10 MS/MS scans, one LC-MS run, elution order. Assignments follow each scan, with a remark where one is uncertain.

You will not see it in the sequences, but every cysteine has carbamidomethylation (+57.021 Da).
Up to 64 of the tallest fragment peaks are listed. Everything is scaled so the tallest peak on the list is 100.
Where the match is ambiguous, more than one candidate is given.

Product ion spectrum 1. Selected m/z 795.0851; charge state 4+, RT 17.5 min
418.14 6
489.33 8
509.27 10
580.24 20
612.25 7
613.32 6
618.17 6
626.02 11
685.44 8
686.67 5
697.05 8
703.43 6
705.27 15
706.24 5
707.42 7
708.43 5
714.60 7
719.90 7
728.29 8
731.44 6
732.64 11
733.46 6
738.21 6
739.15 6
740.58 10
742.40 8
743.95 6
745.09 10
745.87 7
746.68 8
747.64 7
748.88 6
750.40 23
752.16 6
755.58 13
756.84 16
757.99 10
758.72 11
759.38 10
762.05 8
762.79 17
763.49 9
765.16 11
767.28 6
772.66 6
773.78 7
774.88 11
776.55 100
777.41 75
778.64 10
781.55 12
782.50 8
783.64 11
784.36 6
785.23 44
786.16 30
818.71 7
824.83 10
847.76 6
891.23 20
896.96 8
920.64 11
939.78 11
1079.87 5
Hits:
- HGQGQGQGHEQGPN[Deamidated]GGGGGGGGSGGSGADASEAGWR via the M+1 peak	favoured, 80%
Marked peaks:
| m/z | ion |
|---|---|
| 418.14 | y(3) |
| 489.33 | y(4) |
| 705.27 | y(6) |
| 706.24 | y(6)+i |
| 750.40 | b(8) |
| 759.38 | y(7)-NH3 or y(18)-H2O^2 |
| 762.79 | b(28)^3 |
| 776.55 | y(7) |
| 891.23 | y(8) |
| 920.64 | b(33)^3 |
| 939.78 | y(23)^2 or b(34)^3 |

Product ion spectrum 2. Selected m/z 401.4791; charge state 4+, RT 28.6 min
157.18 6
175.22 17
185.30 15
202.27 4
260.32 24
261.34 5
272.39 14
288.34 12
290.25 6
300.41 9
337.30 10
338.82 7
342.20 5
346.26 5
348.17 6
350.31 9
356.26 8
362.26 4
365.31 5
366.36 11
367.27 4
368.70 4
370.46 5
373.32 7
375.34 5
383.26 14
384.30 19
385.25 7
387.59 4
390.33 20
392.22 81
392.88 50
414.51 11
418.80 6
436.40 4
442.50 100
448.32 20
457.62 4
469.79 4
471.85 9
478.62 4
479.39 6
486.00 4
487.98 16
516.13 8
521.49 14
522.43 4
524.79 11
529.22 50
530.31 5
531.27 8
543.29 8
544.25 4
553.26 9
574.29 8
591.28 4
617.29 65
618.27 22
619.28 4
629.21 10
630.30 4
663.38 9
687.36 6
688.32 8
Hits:
- QLKEFEGKVPADIK via the M+1 peak	secure, 98%
Matched intensity: 18%
Backbone bonds with an ion: 5 of 13
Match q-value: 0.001
Marked peaks:
| m/z | ion |
|---|---|
| 260.32 | y(2) |
| 272.39 | y(5)^2 |
| 375.34 | y(3) |
| 414.51 | y(8)^2 |
| 471.85 | b(8)-H2O^2 |
| 521.49 | b(9)-H2O^2 |
| 543.29 | y(5) |
| 544.25 | y(5)+i |
| 617.29 | y(11)^2 |

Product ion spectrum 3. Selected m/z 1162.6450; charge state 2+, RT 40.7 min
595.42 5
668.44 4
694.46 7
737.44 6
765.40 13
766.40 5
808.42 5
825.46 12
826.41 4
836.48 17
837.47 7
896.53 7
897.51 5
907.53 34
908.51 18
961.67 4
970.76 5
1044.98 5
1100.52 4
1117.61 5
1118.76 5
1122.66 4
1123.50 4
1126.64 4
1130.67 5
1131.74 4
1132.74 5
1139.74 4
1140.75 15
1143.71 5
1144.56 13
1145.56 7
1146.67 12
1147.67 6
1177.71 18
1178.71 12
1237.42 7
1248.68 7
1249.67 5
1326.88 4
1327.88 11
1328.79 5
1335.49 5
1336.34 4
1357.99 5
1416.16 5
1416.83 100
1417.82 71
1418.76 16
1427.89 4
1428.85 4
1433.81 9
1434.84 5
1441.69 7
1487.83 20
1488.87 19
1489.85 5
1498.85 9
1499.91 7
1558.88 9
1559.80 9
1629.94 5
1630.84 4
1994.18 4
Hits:
- AVAAAPAAAAAAPAAPALAPAPSAAPSK via the M+1 peak	probable, 90%
Matched intensity: 72%
Backbone bonds with an ion: 10 of 27
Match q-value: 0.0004
Marked peaks:
| m/z | ion |
|---|---|
| 595.42 | a(8) |
| 694.46 | b(9) |
| 737.44 | a(10) |
| 765.40 | b(10) |
| 766.40 | b(10)+i |
| 825.46 | y(9) |
| 826.41 | y(9)+i |
| 836.48 | b(11) |
| 837.47 | b(11)+i |
| 896.53 | y(10) |
| 897.51 | y(10)+i |
| 907.53 | b(12) |
| 908.51 | b(12)+i |
| 970.76 | y(23)^2 |
| 1126.64 | y(27)^2 |
| 1146.67 | b(15) |
| 1147.67 | b(15)+i |
| 1177.71 | y(13) |
| 1178.71 | y(13)+i |
| 1248.68 | y(14) |
| 1249.67 | y(14)+i |
| 1416.83 | y(16) |
| 1417.82 | y(16)+i |
| 1427.89 | b(18) |
| 1428.85 | b(18)+i |
| 1487.83 | y(17) |
| 1488.87 | y(17)+i |
| 1498.85 | b(19) |
| 1499.91 | b(19)+i |
| 1558.88 | y(18) |
| 1559.80 | y(18)+i |
| 1629.94 | y(19) |
| 1630.84 | y(19)+i |
| 1994.18 | y(24)-NH3 |

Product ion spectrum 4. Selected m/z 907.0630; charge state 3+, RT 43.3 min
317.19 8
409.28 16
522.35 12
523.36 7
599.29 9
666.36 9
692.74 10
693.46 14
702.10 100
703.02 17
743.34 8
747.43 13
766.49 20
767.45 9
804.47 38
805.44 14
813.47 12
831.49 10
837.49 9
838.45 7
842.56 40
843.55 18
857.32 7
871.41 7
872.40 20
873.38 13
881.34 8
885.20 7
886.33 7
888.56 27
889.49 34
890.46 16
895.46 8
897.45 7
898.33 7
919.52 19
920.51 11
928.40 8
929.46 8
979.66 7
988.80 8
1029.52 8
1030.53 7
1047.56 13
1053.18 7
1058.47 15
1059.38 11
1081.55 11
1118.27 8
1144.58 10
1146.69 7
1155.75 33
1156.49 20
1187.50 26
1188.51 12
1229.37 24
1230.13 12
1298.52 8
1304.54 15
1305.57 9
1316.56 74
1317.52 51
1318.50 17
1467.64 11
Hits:
- AAAAAEEEEGEEEPEEQDGPQLFSR via the M+1 peak	secure, 99%
Matched intensity: 59%
Backbone bonds with an ion: 14 of 24
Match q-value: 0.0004
Marked peaks:
| m/z | ion |
|---|---|
| 409.28 | y(3) |
| 522.35 | y(4) |
| 702.10 | y(12)^2 |
| 743.34 | b(8) |
| 747.43 | y(6) |
| 766.49 | y(13)^2 |
| 804.47 | y(7) |
| 805.44 | y(7)+i |
| 872.40 | b(9) |
| 873.38 | b(9)+i |
| 886.33 | y(15)-H2O^2 |
| 895.46 | y(15)^2 |
| 919.52 | y(8) |
| 920.51 | y(8)+i |
| 929.46 | b(10) |
| 979.66 | y(17)-H2O^2 |
| 988.80 | y(17)^2 |
| 1029.52 | y(9)-H2O |
| 1047.56 | y(9) |
| 1053.18 | y(18)^2 |
| 1058.47 | b(11) |
| 1059.38 | b(11)+i |
| 1146.69 | b(22)-H2O^2 |
| 1155.75 | b(22)^2 |
| 1187.50 | b(12) |
| 1188.51 | b(12)+i |
| 1229.37 | b(23)^2 |
| 1298.52 | b(13)-H2O |
| 1316.56 | b(13) |
| 1317.52 | b(13)+i |

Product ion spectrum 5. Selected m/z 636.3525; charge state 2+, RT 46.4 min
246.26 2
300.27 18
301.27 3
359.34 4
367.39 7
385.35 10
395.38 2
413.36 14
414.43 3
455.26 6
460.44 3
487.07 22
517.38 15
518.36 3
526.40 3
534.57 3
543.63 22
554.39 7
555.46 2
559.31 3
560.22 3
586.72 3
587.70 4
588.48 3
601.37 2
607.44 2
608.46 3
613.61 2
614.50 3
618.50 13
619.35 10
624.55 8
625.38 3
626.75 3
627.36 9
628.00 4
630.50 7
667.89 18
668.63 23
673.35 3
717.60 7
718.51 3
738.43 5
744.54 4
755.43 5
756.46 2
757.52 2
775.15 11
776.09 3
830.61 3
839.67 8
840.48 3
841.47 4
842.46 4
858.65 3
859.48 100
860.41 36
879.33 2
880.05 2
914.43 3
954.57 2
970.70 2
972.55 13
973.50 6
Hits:
- ADLIN[Deamidated]NLGTIAR	probable, 95%
- ADLINN[Deamidated]LGTIAR	outside chance, 5%
Matched intensity: 62%
Backbone bonds with an ion: 9 of 11
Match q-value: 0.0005
Marked peaks (best match):
| m/z | ion |
|---|---|
| 246.26 | y(2) |
| 300.27 | b(3) |
| 359.34 | y(3) |
| 385.35 | a(4) |
| 395.38 | b(4)-H2O |
| 413.36 | b(4) |
| 414.43 | b(4)+i |
| 460.44 | y(4) |
| 487.07 | y(9)^2 |
| 517.38 | y(5) |
| 518.36 | y(5)+i |
| 543.63 | y(10)^2 |
| 624.55 | b(6)-H2O |
| 627.36 | precursor-H2O^2 |
| 630.50 | y(6) |
| 738.43 | b(7)-NH3 |
| 744.54 | y(7) |
| 755.43 | b(7) |
| 756.46 | b(7)+i |
| 841.47 | y(8)-H2O |
| 859.48 | y(8) |
| 860.41 | y(8)+i |
| 954.57 | y(9)-H2O |
| 972.55 | y(9) |
| 973.50 | y(9)+i |

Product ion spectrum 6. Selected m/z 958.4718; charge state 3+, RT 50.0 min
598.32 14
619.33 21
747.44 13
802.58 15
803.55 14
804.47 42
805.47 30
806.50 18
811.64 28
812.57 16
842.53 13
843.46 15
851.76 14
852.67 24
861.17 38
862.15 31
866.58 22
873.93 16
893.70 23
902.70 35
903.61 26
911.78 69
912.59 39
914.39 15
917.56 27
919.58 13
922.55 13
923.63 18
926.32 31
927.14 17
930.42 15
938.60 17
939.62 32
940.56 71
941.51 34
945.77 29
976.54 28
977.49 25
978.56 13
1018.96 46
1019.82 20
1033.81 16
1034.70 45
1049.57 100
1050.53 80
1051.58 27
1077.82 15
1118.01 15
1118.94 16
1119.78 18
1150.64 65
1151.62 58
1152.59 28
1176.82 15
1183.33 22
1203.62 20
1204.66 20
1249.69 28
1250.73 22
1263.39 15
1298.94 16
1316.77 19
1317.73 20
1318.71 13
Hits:
- KATMVCIPTTSGTGSEVTPFSVVTDER via the M+3 peak	probable, 90%
Matched intensity: 36%
Backbone bonds with an ion: 6 of 26
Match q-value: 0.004
Marked peaks:
| m/z | ion |
|---|---|
| 619.33 | y(5) |
| 802.58 | b(16)-H2O^2 |
| 804.47 | b(7) |
| 805.47 | y(7) |
| 806.50 | y(7)+i |
| 811.64 | b(16)^2 |
| 861.17 | b(17)^2 |
| 911.78 | b(18)^2 |
| 1033.81 | b(20)^2 or y(20)^2 |
| 1049.57 | y(9) |
| 1050.53 | y(9)+i |
| 1150.64 | y(10) |
| 1151.62 | y(10)+i |
| 1249.69 | y(11) |
| 1250.73 | y(11)+i |

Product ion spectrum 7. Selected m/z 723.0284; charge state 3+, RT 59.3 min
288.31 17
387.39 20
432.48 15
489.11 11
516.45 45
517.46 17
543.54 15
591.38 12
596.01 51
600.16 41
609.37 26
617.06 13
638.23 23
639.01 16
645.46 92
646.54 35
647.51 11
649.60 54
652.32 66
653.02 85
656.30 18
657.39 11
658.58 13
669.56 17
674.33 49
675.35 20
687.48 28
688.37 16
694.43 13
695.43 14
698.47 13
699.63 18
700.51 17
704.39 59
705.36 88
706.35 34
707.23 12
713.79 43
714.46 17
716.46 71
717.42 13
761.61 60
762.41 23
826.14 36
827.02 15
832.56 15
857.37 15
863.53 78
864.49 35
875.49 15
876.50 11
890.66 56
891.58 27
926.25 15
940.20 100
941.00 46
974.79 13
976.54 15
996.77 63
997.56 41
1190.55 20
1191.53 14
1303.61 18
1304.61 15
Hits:
- AFGVEHWAYELFAEEVIR via the M+1 peak	secure, 99%
Matched intensity: 50%
Backbone bonds with an ion: 9 of 17
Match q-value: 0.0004
Marked peaks:
| m/z | ion |
|---|---|
| 288.31 | y(2) |
| 387.39 | y(3) |
| 432.48 | y(7)^2 |
| 489.11 | y(8)^2 |
| 516.45 | y(4) |
| 517.46 | y(4)+i |
| 596.01 | b(10)^2 |
| 645.46 | y(5) |
| 646.54 | y(5)+i |
| 652.32 | b(11)^2 |
| 698.47 | y(6)-H2O |
| 716.46 | y(6) |
| 717.42 | y(6)+i |
| 761.61 | b(13)^2 |
| 826.14 | b(14)^2 |
| 863.53 | y(7) |
| 864.49 | y(7)+i |
| 890.66 | b(15)^2 |
| 940.20 | b(16)^2 |
| 974.79 | y(16)^2 |
| 976.54 | y(8) |
| 996.77 | b(17)^2 |
| 1190.55 | b(10) |
| 1191.53 | b(10)+i |
| 1303.61 | b(11) |
| 1304.61 | b(11)+i |

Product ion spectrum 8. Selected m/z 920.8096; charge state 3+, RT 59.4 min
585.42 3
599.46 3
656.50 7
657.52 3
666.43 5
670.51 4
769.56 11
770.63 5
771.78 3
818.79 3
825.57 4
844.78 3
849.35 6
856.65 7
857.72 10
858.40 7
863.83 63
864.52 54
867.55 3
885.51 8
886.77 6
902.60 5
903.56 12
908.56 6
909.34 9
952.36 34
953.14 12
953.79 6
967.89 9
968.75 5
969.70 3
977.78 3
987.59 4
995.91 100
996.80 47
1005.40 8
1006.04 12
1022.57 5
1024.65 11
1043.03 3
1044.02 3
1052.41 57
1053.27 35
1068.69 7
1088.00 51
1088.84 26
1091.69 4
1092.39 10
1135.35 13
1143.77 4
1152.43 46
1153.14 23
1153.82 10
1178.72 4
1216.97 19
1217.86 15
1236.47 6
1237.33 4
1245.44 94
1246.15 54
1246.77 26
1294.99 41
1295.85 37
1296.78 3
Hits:
- AVVGEEALSSEDLLYLEFLEKFEK via the M+2 peak	probable, 90%
Matched intensity: 49%
Backbone bonds with an ion: 9 of 23
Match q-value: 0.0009
Marked peaks:
| m/z | ion |
|---|---|
| 656.50 | b(7) |
| 657.52 | b(7)+i |
| 769.56 | b(8) |
| 770.63 | b(8)+i |
| 863.83 | y(22)^3 |
| 908.56 | y(14)^2 |
| 952.36 | y(15)^2 |
| 995.91 | y(16)^2 |
| 1052.41 | y(17)^2 |
| 1088.00 | y(18)^2 |
| 1152.43 | y(19)^2 |
| 1216.97 | y(20)^2 |
| 1245.44 | y(21)^2 |
| 1294.99 | y(22)^2 |

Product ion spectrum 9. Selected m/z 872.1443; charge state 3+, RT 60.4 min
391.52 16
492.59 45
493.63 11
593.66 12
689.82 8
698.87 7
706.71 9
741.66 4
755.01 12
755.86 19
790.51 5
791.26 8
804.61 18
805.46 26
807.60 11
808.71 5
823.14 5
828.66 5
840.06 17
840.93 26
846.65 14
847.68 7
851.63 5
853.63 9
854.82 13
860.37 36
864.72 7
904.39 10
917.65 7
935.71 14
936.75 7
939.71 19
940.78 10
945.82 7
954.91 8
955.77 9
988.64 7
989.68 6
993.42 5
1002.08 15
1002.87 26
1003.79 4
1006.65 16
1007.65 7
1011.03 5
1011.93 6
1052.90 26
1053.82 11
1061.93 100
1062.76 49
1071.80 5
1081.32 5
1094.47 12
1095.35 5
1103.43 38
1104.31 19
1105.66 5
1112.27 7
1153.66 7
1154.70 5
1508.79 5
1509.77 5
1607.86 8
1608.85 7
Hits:
- VGALLMVDMAHISGLVAAGTLTTPFK via the M+1 peak	probable, 90%
Matched intensity: 49%
Backbone bonds with an ion: 9 of 25
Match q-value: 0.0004
Marked peaks:
| m/z | ion |
|---|---|
| 391.52 | y(3) |
| 492.59 | y(4) |
| 493.63 | y(4)+i |
| 593.66 | y(5) |
| 706.71 | y(6) |
| 755.01 | b(15)^2 |
| 804.61 | b(16)^2 |
| 840.06 | b(17)^2 |
| 846.65 | y(8)-H2O |
| 864.72 | y(8) |
| 904.39 | b(19)^2 |
| 917.65 | y(9)-H2O |
| 935.71 | y(9) |
| 936.75 | y(9)+i |
| 945.82 | b(20)-H2O^2 |
| 954.91 | b(20)^2 |
| 988.64 | y(10)-H2O |
| 1006.65 | y(10) |
| 1007.65 | y(10)+i |
| 1052.90 | b(22)-H2O^2 |
| 1061.93 | b(22)^2 |
| 1071.80 | y(21)-H2O^2 |
| 1103.43 | b(23)-H2O^2 |
| 1112.27 | b(23)^2 |

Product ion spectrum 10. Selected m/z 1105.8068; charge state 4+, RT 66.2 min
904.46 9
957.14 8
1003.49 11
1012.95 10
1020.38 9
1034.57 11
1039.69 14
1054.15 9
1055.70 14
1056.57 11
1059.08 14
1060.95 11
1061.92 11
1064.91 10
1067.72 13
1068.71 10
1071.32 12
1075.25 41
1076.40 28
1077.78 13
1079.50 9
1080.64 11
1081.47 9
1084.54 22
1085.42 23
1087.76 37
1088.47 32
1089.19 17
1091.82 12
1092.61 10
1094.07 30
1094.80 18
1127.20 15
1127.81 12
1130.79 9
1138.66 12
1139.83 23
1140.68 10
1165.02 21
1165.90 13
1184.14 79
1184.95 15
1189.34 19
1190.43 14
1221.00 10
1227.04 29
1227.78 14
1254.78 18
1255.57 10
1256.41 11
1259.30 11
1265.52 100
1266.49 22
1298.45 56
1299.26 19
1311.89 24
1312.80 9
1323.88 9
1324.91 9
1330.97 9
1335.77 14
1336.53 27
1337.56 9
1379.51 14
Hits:
- IAVELVDEGLVDEDEAVLMVEPGHLDQLLHPQFANEAAYK via the M+3 peak	favoured, 70%
Marked peaks:
| m/z | ion |
|---|---|
| 1039.69 | b(10) |
| 1075.25 | y(19)^2 |
| 1094.07 | y(29)^3 or b(30)^3 |
| 1138.66 | b(11) or y(10) |
| 1139.83 | y(20)^2 |
| 1189.34 | y(21)^2 |
| 1254.78 | y(22)^2 |
| 1298.45 | y(35)^3 |

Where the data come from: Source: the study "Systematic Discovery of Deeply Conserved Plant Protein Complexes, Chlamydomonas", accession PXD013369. The origin of the sample is Chlamydomonas reinhardtii. Conditions of this sample: run type: fraction series; material: whole cells; fraction: 50. Digestion of the proteins employed trypsin. Fragmentation | CID. MS2 resolution: low (0.5 m/z tolerance).